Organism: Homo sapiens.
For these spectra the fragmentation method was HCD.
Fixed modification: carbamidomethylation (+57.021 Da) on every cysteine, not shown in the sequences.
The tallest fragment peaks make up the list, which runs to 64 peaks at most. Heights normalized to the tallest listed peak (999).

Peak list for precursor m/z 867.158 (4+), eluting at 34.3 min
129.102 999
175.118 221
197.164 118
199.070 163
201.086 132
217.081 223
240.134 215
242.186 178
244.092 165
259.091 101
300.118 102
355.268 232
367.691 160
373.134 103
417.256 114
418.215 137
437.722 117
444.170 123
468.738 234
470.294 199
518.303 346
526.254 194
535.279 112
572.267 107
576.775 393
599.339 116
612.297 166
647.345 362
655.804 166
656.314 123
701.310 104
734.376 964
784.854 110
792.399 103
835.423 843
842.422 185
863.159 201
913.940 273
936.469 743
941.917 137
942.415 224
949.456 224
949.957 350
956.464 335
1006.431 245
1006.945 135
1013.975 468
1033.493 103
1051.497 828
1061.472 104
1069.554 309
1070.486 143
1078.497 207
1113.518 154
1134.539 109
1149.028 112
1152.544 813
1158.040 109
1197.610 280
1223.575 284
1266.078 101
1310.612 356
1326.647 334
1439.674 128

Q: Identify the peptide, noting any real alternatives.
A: {"KLLDENENLQEKEGGEAEESATDTTSETNKR": "very high, 99%"}

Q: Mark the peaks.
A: 175.118 is y1 | 199.070 is internal-ES-18 | 201.086 is internal-EA | 217.081 is internal-ES | 242.186 is b2 | 244.092 is internal-EN | 259.091 is internal-EE | 355.268 is b3 | 367.691 is y6^2+ | 373.134 is internal-ENE | 417.256 is y3 | 418.215 is y7^2+ | 468.738 is y8^2+ | 470.294 is b4 | 518.303 is y4 | 526.254 is y9^2+ | 535.279 is b9^2+ | 576.775 is y10^2+ | 599.339 is b5 | 612.297 is y11^2+ | 647.345 is y5 | 655.804 is y12^2+ | 734.376 is y6 | 784.854 is y14^2+ | 792.399 is b13^2+ | 835.423 is y7 | 842.422 is b7 | 913.940 is b16^2+ | 936.469 is y8 | 941.917 is y18^2+ | 942.415 is y18^2+ isotope | 949.456 is b17^2+ | 949.957 is b17^2+ isotope | 956.464 is b8 | 1006.431 is y19^2+ | 1013.975 is b18^2+ | 1033.493 is y9-18 | 1051.497 is y9 | 1061.472 is y20-18^2+ | 1069.554 is b9 | 1070.486 is y20^2+ | 1078.497 is b19^2+ | 1134.539 is y10-18 | 1149.028 is b21-17^2+ | 1152.544 is y10 | 1197.610 is b10 | 1223.575 is y11 | 1310.612 is y12 | 1326.647 is b11 | 1439.674 is y13

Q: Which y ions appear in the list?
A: y1, y3, y4, y5, y6, y7, y8, y9, y10, y11, y12, y13, y14, y18, y19 and y20.

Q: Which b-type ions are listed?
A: b2, b3, b4, b5, b7, b8, b9, b10, b11, b13, b16, b17, b18 and b19.

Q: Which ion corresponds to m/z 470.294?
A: Assignment for m/z 470.294: b4, i.e. the first 4 residues (KLLD), charge 1+.

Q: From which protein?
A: Phosphoprotein associated with glycosphingolipid-enriched microdomains 1 (PAG1, Q9NWQ8), residues 263 to 293.